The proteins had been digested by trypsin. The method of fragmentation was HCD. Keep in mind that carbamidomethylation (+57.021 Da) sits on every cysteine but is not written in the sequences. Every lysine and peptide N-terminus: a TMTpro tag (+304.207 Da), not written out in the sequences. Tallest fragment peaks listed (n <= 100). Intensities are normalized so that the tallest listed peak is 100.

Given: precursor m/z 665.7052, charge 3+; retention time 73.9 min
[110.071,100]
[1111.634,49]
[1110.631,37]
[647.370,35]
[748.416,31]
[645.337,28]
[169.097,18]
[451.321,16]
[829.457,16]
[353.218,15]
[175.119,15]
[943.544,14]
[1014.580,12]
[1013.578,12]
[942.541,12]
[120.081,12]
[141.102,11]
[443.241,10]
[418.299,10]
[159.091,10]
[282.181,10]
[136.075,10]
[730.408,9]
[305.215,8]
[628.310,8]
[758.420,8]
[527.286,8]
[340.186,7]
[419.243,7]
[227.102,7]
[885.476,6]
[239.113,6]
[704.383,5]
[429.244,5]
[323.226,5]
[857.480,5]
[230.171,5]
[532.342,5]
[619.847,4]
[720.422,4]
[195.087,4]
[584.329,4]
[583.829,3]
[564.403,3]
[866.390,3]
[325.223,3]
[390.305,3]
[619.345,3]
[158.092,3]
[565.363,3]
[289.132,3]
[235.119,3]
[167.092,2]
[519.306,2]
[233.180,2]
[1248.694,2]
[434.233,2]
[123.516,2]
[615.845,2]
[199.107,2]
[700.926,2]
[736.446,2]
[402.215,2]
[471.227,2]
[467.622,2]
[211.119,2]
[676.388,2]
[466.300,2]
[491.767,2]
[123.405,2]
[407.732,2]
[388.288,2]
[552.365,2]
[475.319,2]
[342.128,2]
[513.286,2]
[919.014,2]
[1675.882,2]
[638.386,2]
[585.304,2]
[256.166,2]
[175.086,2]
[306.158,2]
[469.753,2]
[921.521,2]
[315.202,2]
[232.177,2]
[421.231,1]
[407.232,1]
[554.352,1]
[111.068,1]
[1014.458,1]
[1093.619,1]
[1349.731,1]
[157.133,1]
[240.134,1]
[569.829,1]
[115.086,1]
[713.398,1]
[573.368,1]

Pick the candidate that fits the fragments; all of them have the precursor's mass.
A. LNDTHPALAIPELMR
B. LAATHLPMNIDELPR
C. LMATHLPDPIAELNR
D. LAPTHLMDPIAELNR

Pick A, LNDTHPALAIPELMR. b and y ions matched: 19 for A, 2 for B, 2 for C and 2 for D.

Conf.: 0.99
Annotation: 175.12: y1, 306.16: y2, 419.24: y3, 645.34: y5, 758.42: y6, 829.46: y7, 942.54: y8, 1013.58: y9, 1110.63: y10, 418.30: b1, 532.34: b2, 647.37: b3, 748.42: b4, 885.48: b5, 443.24: b5 2+, 491.77: b6 2+, 527.29: b7 2+, 583.83: b8 2+, 619.35: b9 2+, 158.09: y1-NH3, 289.13: y2-NH3, 402.22: y3-NH3, 628.31: y5-NH3, 730.41: b4-H2O, 434.23: b5-H2O 2+, 390.31: a1, 720.42: a4, 857.48: a5, 141.10: int(PA-CO), 169.10: int(PA), 199.11: int(PE-CO), 211.12: int(TH-CO), 227.10: int(PE), 235.12: int(HP), 239.11: int(TH), 256.17: int(ALA), 282.18: int(PAL), 340.19: int(IPE), 353.22: int(PALA), 466.30: int(PALAI), 471.23: int(PELM), 110.07: imm(H), 305.22: intact tag, 584.33: b8 2+ iso1, 943.54: y8 iso1, 1014.58: y9 iso1, 1111.63: y10 iso1